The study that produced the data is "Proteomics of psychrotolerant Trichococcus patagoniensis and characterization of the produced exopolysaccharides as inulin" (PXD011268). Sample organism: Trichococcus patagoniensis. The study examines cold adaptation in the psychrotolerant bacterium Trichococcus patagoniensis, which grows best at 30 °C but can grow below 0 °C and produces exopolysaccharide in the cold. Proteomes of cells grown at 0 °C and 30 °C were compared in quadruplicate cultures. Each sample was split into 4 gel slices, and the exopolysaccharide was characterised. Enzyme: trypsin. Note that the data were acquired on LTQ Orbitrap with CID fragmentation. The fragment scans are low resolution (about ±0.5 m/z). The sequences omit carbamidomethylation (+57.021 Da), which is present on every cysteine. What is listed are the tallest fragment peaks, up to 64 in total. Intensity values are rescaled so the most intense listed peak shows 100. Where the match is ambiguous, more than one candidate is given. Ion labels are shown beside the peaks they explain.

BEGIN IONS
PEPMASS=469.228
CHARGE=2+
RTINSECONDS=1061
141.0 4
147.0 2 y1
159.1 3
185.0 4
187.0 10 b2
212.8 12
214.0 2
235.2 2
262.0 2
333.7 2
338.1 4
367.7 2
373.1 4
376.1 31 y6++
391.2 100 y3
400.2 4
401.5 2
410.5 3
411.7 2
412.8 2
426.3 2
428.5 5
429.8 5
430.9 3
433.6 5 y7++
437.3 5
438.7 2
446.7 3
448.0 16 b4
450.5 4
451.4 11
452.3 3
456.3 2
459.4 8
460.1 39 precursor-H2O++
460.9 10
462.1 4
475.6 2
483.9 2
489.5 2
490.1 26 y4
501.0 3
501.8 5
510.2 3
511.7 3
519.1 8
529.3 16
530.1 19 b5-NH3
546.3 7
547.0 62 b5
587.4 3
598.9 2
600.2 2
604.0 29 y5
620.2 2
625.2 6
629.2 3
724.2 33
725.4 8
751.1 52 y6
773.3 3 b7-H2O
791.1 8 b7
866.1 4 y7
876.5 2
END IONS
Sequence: ADFNVPM(+15.99)K
Confidence: 99%
Theoretical neutral mass: 936.4375 Da
Bonds covered: 6 of 7
From protein: Phosphoglycerate kinase (pgk, A0A2T5IN96)
Species: Trichococcus patagoniensis
Neutral mass: 936.441 Da